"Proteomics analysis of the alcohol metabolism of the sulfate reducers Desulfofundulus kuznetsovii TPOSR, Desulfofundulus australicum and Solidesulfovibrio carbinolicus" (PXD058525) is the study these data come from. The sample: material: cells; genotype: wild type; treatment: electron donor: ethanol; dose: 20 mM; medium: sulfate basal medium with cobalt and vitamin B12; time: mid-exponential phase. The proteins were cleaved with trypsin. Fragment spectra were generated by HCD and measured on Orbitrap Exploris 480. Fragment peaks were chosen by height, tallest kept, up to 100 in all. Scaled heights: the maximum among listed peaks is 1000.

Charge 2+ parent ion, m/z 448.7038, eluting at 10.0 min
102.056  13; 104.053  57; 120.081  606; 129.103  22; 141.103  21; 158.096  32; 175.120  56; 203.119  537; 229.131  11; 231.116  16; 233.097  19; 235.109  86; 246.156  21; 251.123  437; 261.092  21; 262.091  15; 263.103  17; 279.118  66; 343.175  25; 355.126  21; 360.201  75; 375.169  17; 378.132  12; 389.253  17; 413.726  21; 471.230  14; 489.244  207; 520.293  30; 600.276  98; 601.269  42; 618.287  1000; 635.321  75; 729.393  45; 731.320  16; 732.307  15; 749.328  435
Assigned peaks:
m/z 175.120: y1
m/z 246.156: y2
m/z 360.201: y3
m/z 489.244: y4
m/z 618.287: y5
m/z 749.328: y6
m/z 375.169: y6++
m/z 279.118: b2
m/z 229.131: y2-NH3
m/z 343.175: y3-NH3
m/z 471.230: y4-H2O
m/z 600.276: y5-H2O
m/z 731.320: y6-H2O
m/z 732.307: y6-NH3
m/z 251.123: a2
m/z 233.097: ME-CO internal
m/z 261.092: ME internal
m/z 102.056: Imm-E
m/z 104.053: Imm-M
m/z 120.081: Imm-F
First choice: FMEENAR
Chance of being right: 99%
Formula: C37H57N11O13S | Theoretical neutral mass: 895.3858 Da | Precursor error: +8.1 ppm | Share of listed intensity explained: 76% | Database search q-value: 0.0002 | Neutral mass: 895.393 Da | Order taken from the database: none